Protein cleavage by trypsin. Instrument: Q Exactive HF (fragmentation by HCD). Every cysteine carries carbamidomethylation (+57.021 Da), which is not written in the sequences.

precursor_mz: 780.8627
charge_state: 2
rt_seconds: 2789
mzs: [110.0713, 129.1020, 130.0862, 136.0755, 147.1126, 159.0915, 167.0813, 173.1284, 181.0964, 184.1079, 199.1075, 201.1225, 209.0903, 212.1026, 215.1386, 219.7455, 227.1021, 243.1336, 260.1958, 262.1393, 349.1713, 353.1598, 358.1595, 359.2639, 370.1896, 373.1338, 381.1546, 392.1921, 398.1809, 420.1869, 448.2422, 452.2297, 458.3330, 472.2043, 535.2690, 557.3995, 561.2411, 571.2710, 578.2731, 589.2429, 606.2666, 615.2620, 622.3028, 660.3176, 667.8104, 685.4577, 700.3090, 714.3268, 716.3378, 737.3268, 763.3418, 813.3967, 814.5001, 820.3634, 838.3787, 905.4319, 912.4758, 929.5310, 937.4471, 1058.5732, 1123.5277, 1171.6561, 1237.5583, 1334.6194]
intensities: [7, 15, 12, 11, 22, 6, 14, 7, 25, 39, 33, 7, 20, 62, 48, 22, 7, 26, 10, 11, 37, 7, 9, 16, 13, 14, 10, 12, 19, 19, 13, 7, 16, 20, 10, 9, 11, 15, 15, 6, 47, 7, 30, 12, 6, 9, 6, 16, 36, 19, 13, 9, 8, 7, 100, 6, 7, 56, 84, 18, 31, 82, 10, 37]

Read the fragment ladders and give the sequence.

The 2+ precursor at m/z 780.8627 corresponds to a neutral mass of 1559.711 Da.

Reading the y ions from the C-terminus, with water plus a proton (19.018) as the start:
y1 147.1126: +128.0948 = K
y2 262.1393: +115.0267 = D
y3 349.1713: +87.0320 = S
y4 448.2422: +99.0709 = V
y5 535.2690: +87.0268 = S
y6 622.3028: +87.0338 = S
y7 737.3268: +115.0240 = D
y8 838.3787: +101.0519 = T
y9 937.4471: +99.0684 = V
y10 1123.5277: +186.0806 = W
y11 1237.5583: +114.0306 = N
y12 1334.6194: +97.0611 = P
Last y ion to whole peptide (MH+): 226.10 = a gap consistent with E + P

These singly charged ions give only part of the sequence: [226.10 Da]PNWVTDSSVSDK.

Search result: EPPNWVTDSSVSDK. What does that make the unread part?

- EP: calculated 226.095, observed 226.10
The whole peptide comes to 1559.710 Da, against 1559.711 measured.

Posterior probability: 0.99
Marked peaks: 147.11 -> y1; 262.14 -> y2; 349.17 -> y3; 448.24 -> y4; 535.27 -> y5; 622.30 -> y6; 737.33 -> y7; 838.38 -> y8; 937.45 -> y9; 1123.53 -> y10; 1237.56 -> y11; 1334.62 -> y12; 667.81 -> y12^2+; 716.34 -> y13^2+; 227.10 -> b2; 129.10 -> y1-H2O; 130.09 -> y1-NH3; 820.36 -> y8-H2O; 209.09 -> b2-H2O; 420.19 -> b4-H2O; 606.27 -> b5-H2O; 199.11 -> a2; 173.13 -> internal-VT-CO; 184.11 -> internal-PN-CO; 201.12 -> internal-VT; 212.10 -> internal-PN; 398.18 -> internal-PNW; 159.09 -> immonium W